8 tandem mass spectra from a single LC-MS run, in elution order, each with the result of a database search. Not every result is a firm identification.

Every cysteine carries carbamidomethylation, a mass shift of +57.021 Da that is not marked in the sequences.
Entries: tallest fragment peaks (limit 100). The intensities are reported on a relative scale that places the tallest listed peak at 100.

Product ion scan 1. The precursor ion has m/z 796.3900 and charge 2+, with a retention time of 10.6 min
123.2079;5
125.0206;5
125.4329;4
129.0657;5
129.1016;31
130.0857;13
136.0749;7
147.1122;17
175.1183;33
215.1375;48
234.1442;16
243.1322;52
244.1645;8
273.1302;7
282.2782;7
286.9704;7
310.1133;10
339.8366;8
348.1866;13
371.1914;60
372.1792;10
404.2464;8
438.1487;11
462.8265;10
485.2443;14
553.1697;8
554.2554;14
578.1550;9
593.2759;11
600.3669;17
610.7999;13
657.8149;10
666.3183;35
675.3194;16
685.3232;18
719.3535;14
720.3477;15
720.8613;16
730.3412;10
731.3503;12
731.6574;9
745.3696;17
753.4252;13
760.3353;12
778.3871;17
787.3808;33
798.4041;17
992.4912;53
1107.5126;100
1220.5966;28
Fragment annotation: y1-H2O = 129.1016, y1-NH3 = 130.0857, y1 = 147.1122, a2 = 215.1375, y2 = 234.1442, b2 = 243.1322, DGH internal = 310.1133, y3 = 348.1866, b3 = 371.1914, y4 = 485.2443, y10++ = 554.2554, y11++ = 610.7999, y12-NH3++ = 666.3183, y6 = 685.3232, y13-H2O++ = 730.3412, p-NH3++ = 787.3808, y7 = 798.4041, y9 = 992.4912, y10 = 1107.5126, y11 = 1220.5966
Best hit: LEQIDGHIAEHNSK at M+1
How sure: 70%
Not ruled out: LEQ(+0.98)IDGHIAEHNSK (20%)
Either deamidation, or the instrument picked a heavier isotope.

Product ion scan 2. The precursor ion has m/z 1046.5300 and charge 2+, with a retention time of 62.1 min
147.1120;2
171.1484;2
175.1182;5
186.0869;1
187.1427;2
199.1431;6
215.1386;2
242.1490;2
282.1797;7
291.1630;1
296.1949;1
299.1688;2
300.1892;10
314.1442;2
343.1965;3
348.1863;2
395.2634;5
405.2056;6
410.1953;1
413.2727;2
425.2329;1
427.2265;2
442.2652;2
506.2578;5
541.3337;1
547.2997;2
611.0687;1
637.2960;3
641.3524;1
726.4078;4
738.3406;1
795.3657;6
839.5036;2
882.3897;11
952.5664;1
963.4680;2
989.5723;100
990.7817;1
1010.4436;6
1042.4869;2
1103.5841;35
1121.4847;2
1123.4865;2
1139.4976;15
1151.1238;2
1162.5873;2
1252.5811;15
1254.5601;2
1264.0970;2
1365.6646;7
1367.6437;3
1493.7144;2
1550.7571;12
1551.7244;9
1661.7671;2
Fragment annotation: y1 = 147.1120, a2 = 171.1484, QG internal = 186.0869, TL-CO internal = 187.1427, b2 = 199.1431, TL internal = 215.1386, LQ internal = 242.1490, b3-H2O = 282.1797, y3 = 291.1630, LQG internal = 299.1688, b3 = 300.1892, QGQ internal = 314.1442, TLQ internal = 343.1965, y4 = 348.1863, b4-H2O = 395.2634, y5 = 405.2056, b4 = 413.2727, LQGQ internal = 427.2265, VTLQ internal = 442.2652, y6 = 506.2578, b5 = 541.3337, y7 = 637.2960, b7 = 726.4078, y8 = 738.3406, y9 = 795.3657, b8 = 839.5036, y10 = 882.3897, b9 = 952.5664, y11 = 1010.4436, y12-H2O = 1121.4847, y12 = 1139.4976, y13 = 1252.5811, y14 = 1365.6646, y15 = 1493.7144, y16 = 1550.7571, y17-NH3 = 1661.7671
Best hit: VVTLQGQIIEQSGTMTGGGSK at M+1
How sure: 90%

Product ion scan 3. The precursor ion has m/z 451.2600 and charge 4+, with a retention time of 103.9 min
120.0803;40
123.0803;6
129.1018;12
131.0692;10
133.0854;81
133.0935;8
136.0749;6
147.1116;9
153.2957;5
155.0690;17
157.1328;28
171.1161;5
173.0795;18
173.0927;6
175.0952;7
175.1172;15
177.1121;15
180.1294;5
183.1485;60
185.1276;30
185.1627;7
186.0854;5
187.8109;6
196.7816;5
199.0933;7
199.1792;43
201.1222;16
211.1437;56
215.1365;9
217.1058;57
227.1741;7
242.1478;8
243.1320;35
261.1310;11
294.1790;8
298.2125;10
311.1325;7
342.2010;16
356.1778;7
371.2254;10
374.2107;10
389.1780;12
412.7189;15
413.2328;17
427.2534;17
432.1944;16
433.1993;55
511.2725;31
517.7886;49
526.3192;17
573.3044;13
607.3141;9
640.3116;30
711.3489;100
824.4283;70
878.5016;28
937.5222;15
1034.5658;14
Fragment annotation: a2 = 157.1328, y1 = 175.1172, b2 = 185.1276, b3 = 298.2125, IEV internal = 342.2010, y6++ = 356.1778, y3 = 374.2107, y7++ = 412.7189, b4 = 427.2534, y4 = 511.2725, y9++ = 517.7886, b5 = 526.3192, y10-NH3++ = 573.3044, y5 = 640.3116, y6 = 711.3489, y7 = 824.4283, y8 = 937.5222, y9 = 1034.5658
Best hit: ALIEVLQPLIAEHQAR at M+1
How sure: 85%
Not ruled out: ALIEVLQ(+0.98)PLIAEHQAR (5%)
Either deamidation, or the instrument picked a heavier isotope.

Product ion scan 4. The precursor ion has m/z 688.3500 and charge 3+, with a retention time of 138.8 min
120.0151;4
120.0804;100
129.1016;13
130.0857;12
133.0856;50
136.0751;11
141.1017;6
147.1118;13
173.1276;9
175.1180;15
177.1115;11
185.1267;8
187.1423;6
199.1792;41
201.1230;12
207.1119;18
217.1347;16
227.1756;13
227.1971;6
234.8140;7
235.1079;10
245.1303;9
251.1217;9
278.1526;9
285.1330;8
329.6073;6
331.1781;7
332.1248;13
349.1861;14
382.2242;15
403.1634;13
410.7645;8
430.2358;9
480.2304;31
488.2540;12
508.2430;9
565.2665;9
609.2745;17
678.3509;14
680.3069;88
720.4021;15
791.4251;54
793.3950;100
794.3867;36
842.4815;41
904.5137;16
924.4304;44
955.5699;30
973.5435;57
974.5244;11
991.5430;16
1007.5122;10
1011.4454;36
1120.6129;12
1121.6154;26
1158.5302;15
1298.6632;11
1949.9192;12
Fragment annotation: immonium F = 120.0804, y1-H2O = 129.1016, y1-NH3 = 130.0857, y1 = 147.1118, IS-CO internal = 173.1276, AI internal = 185.1267, a2 = 199.1792, IS internal = 201.1230, SF-CO internal = 207.1119, ML-CO internal = 217.1347, b2 = 227.1756, SF internal = 235.1079, ML internal = 245.1303, y2 = 278.1526, y3-H2O = 331.1781, AEM internal = 332.1248, y3 = 349.1861, AEMA internal = 403.1634, y4 = 480.2304, y5 = 609.2745, y6 = 680.3069, b6 = 720.4021, y7 = 793.3950, b8 = 904.5137, y8 = 924.4304, b9-H2O = 973.5435, b9-NH3 = 974.5244, b9 = 991.5430, b10-H2O = 1120.6129, b10-NH3 = 1121.6154, y10 = 1158.5302
Best hit: LLVEHQAISFMLAEMAMK at M+1
How sure: 90%

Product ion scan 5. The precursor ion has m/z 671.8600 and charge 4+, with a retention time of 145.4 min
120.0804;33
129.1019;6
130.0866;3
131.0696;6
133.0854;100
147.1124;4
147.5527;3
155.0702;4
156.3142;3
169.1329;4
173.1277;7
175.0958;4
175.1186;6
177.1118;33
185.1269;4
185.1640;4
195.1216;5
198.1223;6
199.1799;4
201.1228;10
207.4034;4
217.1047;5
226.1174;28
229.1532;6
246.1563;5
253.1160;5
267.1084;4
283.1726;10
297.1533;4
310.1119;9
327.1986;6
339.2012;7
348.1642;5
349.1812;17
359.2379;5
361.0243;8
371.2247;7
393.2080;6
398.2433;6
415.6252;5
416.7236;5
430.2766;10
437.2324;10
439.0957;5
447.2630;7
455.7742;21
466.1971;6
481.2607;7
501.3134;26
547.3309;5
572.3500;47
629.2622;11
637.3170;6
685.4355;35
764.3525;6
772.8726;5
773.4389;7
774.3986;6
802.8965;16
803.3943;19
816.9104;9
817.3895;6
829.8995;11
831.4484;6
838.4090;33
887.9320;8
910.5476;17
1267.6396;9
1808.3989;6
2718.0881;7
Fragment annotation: y1 = 175.1186, y2 = 246.1563, b2 = 310.1119, PQL internal = 339.2012, y3 = 359.2379, y4 = 430.2766, y9-NH3++ = 447.2630, y9++ = 455.7742, b4 = 466.1971, y5 = 501.3134, y6 = 572.3500, b5 = 629.2622, y7 = 685.4355, y15++ = 773.4389, b14++ = 802.8965, b14++ isotope = 803.3943, b15-NH3++ = 829.8995, b15++ = 838.4090, b16++ = 887.9320, y9 = 910.5476, b11 = 1267.6396
Best hit: (+43.01)-HEVGYVLGQLQHEAAVPQLAAALAR
How sure: 99%

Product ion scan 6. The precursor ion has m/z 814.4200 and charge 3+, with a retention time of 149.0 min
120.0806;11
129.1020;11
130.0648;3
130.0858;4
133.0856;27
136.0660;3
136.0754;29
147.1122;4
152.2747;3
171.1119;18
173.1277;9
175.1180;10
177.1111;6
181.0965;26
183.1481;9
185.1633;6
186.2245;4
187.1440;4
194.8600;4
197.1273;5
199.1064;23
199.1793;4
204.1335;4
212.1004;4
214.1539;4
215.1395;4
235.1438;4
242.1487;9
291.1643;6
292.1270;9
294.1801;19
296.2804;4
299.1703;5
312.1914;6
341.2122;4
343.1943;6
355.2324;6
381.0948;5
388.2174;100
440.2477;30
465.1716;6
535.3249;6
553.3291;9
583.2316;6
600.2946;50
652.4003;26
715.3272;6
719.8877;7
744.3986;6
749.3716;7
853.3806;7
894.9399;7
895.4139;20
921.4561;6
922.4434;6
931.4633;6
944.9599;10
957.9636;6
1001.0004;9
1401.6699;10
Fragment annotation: y1-H2O = 129.1020, y1-NH3 = 130.0858, immonium Y = 136.0754, y1 = 147.1122, a2 = 171.1119, b2-H2O = 181.0965, TL-CO internal = 187.1440, TL-H2O internal = 197.1273, b2 = 199.1064, y2 = 204.1335, LQ-CO internal = 214.1539, TL internal = 215.1395, LQ internal = 242.1487, y3 = 291.1643, YQ internal = 292.1270, b3-H2O = 294.1801, QAV internal = 299.1703, b3 = 312.1914, TLQ internal = 343.1943, LQL internal = 355.2324, y4 = 388.2174, b4 = 440.2477, HDPD internal = 465.1716, b5-H2O = 535.3249, b5 = 553.3291, y6 = 600.2946, b6 = 652.4003, y7 = 715.3272, y14++ = 749.3716, y16++ = 894.9399, y18++ = 1001.0004
Best hit: PTLQLVYQAVQALYHDPDPSGK at M+1
How sure: 90%

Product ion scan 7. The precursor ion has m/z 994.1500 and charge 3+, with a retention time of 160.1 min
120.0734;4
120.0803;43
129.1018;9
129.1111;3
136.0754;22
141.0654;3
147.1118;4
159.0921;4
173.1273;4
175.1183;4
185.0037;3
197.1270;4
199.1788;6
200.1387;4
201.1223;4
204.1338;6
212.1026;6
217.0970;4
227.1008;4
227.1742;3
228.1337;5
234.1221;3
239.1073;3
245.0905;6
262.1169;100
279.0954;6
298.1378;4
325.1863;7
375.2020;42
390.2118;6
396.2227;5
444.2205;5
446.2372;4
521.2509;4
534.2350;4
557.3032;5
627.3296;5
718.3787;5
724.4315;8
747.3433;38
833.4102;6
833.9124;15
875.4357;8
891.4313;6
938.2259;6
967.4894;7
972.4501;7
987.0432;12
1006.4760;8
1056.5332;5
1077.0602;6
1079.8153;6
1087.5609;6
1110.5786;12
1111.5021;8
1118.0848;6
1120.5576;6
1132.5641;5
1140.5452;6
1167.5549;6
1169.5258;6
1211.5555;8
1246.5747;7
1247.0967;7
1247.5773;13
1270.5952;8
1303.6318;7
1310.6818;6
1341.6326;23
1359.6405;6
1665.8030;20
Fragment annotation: immonium F = 120.0803, y1-H2O = 129.1018, immonium Y = 136.0754, y1 = 147.1118, immonium W = 159.0921, SL-CO internal = 173.1273, II-CO internal = 199.1788, NI-CO internal = 200.1387, SL internal = 201.1223, y2 = 204.1338, NP internal = 212.1026, PE internal = 227.1008, II internal = 227.1742, NI internal = 228.1337, a2 = 234.1221, b2-NH3 = 245.0905, b2 = 262.1169, YD internal = 279.0954, PNL internal = 325.1863, b3 = 375.2020, y3 = 390.2118, PNLA internal = 396.2227, y4 = 521.2509, y6 = 747.3433, y14++ = 833.4102, y14++ isotope = 833.9124, y7 = 875.4357, y8 = 1006.4760, y19++ = 1167.5549, y9 = 1169.5258, y21++ = 1246.5747, y10 = 1270.5952, y11 = 1341.6326, y23++ = 1359.6405, y14 = 1665.8030
Best hit: FNIIASLYDYNPNLATYMKPEMWGK at M+1
How sure: 60%
Not ruled out: FNIIASLYDYN(+0.98)PNLATYMKPEMWGK (30%)
Either deamidation, or the instrument picked a heavier isotope.

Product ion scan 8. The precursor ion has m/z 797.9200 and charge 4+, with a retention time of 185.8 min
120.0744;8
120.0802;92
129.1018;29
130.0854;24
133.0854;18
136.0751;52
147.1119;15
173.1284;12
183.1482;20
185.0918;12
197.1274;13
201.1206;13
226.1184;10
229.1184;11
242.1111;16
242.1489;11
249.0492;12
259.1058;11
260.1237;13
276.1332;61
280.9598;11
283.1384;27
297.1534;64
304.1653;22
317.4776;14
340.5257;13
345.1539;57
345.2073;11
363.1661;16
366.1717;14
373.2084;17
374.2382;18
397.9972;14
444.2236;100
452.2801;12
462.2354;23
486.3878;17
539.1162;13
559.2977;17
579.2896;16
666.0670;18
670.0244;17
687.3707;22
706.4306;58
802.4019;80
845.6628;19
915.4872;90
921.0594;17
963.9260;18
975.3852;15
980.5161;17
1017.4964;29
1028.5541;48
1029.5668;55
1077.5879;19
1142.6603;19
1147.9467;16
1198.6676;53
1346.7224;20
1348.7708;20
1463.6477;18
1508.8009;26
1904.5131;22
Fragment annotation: immonium F = 120.0802, y1-H2O = 129.1018, y1-NH3 = 130.0854, immonium Y = 136.0751, y1 = 147.1119, SP internal = 185.0918, VP internal = 197.1274, LD-CO internal = 201.1206, QP internal = 226.1184, LD internal = 229.1184, LQ internal = 242.1489, b2-NH3 = 259.1058, b2 = 276.1332, QPG internal = 283.1384, PAQ internal = 297.1534, b3-H2O = 345.1539, b3 = 363.1661, y3 = 374.2382, b4-H2O = 444.2236, b4 = 462.2354, PAQPGQ internal = 579.2896, y6 = 687.3707, y7 = 802.4019, y8 = 915.4872, y9 = 1028.5541, y11 = 1198.6676, y13 = 1508.8009
Best hit: FQSVPAQPGQTSPLLQYFGILLDQGQLNK at M+1
How sure: 70%
Not ruled out: FQSVPAQPGQ(+0.98)TSPLLQYFGILLDQGQLNK (5%); FQSVPAQPGQTSPLLQ(+0.98)YFGILLDQGQLNK (5%); FQSVPAQ(+0.98)PGQTSPLLQYFGILLDQGQLNK (5%)

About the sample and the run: Biological source: Homo sapiens. enzyme=trypsin. Precursors were fragmented using HCD.